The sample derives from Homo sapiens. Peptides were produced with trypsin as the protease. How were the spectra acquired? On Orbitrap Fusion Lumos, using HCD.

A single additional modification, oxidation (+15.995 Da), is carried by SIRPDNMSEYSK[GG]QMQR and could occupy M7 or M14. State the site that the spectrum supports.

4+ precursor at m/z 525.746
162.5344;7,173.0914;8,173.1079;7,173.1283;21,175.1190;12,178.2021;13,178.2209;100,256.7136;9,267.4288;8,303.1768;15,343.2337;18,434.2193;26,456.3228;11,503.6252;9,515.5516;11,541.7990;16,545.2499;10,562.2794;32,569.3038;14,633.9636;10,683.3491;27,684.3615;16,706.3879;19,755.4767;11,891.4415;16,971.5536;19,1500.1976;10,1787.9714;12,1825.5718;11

M7, not M14, is consistent with y3 at 434.2193, y4 at 562.2794 and y6 at 891.4415. So it is M7: SIRPDNM[Oxidation]SEYSK[GG]QMQR.

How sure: firm, 99%
Identified fragments: 173.1283 a2 | 175.1190 y1 | 303.1768 y2 | 434.2193 y3 | 545.2499 y4-NH3 | 562.2794 y4 | 569.3038 b5 | 633.9636 y14^3 | 683.3491 b6 | 891.4415 y6